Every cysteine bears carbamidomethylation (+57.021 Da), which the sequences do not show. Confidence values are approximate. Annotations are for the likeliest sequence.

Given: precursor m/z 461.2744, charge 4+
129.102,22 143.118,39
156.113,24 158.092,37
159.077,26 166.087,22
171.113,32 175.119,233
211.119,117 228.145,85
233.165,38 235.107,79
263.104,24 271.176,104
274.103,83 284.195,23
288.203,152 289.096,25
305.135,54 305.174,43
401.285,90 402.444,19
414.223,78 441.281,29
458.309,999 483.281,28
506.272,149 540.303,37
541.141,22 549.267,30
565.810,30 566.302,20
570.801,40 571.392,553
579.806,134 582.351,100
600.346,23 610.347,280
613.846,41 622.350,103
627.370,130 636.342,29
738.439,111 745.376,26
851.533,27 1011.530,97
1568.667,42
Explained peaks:
  143.12 LG-CO internal
  158.09 y1-NH3
  159.08 SA internal
  171.11 LG internal
  175.12 y1
  211.12 b2-NH3
  228.15 b2
  235.11 DF-CO internal
  263.10 DF internal
  271.18 y2-NH3
  274.10 SAD internal
  284.20 LLG internal
  288.20 y2
  401.29 y3
  414.22 b3
  441.28 y4-NH3
  458.31 y4
  506.27 b9^2
  570.80 b10-H2O^2
  571.39 y5
  579.81 b10^2
  582.35 a5
  610.35 b5
  636.34 b11^2
  738.44 b6
  1011.53 b9
Possible sequences: {"ARWPVKSADFLLGLLR": "secure"}
Calculated mass: 1841.0676 Da | Cleavages seen: 11 of 15 | Order not fixed by the main ion series: A1-R2, P4-V5, S7-D9

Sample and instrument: The sample was obtained from Verticillium dahliae JR2. Experimental condition: strain: JR2; material: mycelium; medium: simulated xylem medium (liquid); time: 2 days. Enzyme: trypsin. The instrument in this experiment was Q Exactive HF; ions were fragmented by HCD.